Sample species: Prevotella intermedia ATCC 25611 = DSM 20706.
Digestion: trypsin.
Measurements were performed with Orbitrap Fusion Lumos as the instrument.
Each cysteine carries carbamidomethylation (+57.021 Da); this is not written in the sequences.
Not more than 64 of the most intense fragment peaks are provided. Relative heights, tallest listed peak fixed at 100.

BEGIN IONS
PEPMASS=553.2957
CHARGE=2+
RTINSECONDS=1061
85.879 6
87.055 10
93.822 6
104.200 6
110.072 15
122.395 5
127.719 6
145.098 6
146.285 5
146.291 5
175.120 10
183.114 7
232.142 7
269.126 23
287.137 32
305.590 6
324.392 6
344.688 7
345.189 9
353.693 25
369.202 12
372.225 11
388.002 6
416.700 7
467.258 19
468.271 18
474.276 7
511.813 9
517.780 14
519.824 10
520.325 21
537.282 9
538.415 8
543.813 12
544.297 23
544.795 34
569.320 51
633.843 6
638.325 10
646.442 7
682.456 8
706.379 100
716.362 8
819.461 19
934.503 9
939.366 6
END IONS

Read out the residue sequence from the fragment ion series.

The precursor is at m/z 553.2957, its charge is 2+, and its neutral mass is 1104.577 Da.

The y ions, taken from the C-terminus, build up from water plus a proton (19.018):
y1 175.120: +156.102 = R
y2 232.142: +57.022 = G
y3 369.202: +137.060 = H
y4 468.271: +99.069 = V
y5 569.320: +101.049 = T
y6 706.379: +137.059 = H
y7 819.461: +113.082 = L/I
Spacing between the final y ion and MH+: 286.12 = an unresolved gap

b ladder (N-terminus first), start = proton (1.007):
b? 287.137: +286.130 = an unresolved gap
b? 537.282: +250.145 = a gap that fits H + L/I (order open)
b? 638.325: +101.043 = T

From these steps alone: [286.130]LHTVHGR. I and L are not distinguished.

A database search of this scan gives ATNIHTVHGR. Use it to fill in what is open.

Gap 286.130 -> ATN (286.128)
The peptide's calculated mass is 1104.579 Da.

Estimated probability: 99%
What each peak is: {"706.379": "y6+", "569.320": "y5+", "287.137": "b3+", "353.693": "y6++", "544.297": "parent-H2O++", "269.126": "b3-H2O+", "467.258": "y8++", "819.461": "y7+", "468.271": "y4+", "110.072": "imm H", "517.780": "y9++", "369.202": "y3+", "638.325": "b6+", "87.055": "imm N", "175.120": "y1+", "537.282": "b5+", "232.142": "y2+", "344.688": "y6-H2O++", "145.098": "a2+"}